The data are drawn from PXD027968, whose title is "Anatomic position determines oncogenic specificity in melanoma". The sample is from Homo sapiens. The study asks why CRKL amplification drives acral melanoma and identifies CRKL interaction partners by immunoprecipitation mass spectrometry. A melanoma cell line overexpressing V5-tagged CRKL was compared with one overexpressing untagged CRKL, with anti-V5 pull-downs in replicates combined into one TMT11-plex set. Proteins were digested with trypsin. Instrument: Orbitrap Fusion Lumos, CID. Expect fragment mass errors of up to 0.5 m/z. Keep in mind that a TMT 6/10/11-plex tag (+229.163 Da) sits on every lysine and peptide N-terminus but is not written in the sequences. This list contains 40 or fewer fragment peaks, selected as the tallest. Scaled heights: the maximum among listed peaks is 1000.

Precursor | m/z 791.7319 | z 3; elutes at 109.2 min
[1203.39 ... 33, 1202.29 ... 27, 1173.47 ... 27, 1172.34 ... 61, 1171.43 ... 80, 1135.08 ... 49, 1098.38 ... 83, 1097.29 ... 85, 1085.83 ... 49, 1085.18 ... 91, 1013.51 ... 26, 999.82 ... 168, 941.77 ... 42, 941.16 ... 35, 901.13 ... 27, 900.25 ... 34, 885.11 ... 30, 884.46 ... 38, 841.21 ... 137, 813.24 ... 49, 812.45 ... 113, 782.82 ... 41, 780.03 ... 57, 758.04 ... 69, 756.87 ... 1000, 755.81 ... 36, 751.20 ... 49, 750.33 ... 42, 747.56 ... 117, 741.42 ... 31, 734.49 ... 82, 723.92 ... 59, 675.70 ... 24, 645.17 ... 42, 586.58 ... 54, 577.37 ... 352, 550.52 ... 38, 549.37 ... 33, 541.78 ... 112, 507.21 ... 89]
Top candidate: GPSENGELSAPLELGSMVNGVS
Assignment confidence: 60%
Observed mass: 2372.174 Da
Peaks accounted for: {"b8++": 507.21, "y8+": 750.33, "b14++": 812.45, "b15++": 841.21, "b16++": 884.46, "b18++": 999.82, "b8+": 1013.51, "b20++": 1085.18, "b10+": 1171.43, "b10+ 13C": 1172.34}